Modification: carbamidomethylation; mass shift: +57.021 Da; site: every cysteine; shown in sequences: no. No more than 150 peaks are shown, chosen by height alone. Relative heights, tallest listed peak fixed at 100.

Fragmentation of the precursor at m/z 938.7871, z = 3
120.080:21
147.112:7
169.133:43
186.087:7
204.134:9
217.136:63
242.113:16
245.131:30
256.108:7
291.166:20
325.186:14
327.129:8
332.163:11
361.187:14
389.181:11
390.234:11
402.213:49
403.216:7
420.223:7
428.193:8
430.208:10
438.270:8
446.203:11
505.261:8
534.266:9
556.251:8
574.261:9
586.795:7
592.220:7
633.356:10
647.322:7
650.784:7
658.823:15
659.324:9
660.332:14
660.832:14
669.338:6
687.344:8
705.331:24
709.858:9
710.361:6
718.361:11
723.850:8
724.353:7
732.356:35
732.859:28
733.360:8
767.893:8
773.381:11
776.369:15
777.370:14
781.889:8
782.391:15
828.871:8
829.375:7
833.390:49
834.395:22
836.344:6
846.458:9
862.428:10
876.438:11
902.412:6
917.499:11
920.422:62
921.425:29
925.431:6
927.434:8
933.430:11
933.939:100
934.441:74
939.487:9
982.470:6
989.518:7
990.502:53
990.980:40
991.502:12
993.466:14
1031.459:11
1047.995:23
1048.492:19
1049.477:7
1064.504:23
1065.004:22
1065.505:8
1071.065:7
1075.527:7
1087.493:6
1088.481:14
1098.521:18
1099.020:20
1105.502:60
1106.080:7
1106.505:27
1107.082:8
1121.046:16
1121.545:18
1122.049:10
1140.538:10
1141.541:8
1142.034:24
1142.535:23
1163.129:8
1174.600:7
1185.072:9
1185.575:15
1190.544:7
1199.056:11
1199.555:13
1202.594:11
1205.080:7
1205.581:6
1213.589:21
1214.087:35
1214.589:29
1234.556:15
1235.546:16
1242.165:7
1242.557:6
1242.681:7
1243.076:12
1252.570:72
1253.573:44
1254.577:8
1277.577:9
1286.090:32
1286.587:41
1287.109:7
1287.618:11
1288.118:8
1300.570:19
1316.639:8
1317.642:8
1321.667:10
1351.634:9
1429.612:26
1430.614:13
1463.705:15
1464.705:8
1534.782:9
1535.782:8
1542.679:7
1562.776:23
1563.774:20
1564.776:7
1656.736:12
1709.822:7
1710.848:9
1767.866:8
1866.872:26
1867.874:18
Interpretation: ANIM(ox)KLGDGLFLQCCEEVAELYPK
Posterior probability: 45%
Close rivals: EKSPLMHPDALVTAFQQSGSQSPDSR picked at isotope +1, 15%
Annotated peaks, taking the likeliest candidate: immonium F (120.080), y1 (147.112), b2 (186.087), y5 2+ (325.186), b4-H2O (428.193), b4 (446.203), b16 2+ (933.939), b16 2+ M+1 (934.441), b18 2+ (1047.995), b18 2+ M+1 (1048.492), y18 2+ (1064.504), y18 2+ M+1 (1065.004), y18 2+ M+2 (1065.505), y19 2+ (1121.046), y19 2+ M+1 (1121.545), y19 2+ M+2 (1122.049), y20 2+ (1185.072), y20 2+ M+1 (1185.575), b22-NH3 2+ (1277.577), b22 2+ (1286.090), b22 2+ M+1 (1286.587), b16 (1866.872), b16 M+1 (1867.874)

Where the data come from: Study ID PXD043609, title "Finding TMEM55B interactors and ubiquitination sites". The sample originates from Homo sapiens. Conditions of this sample: strain: U2OS; material: cells; genotype: overexpression of TMEM55B-GFP; extract: GFP immunoprecipitation, gel bands. The peptides result from digestion with trypsin. Acquisition: HCD on Orbitrap Fusion Lumos.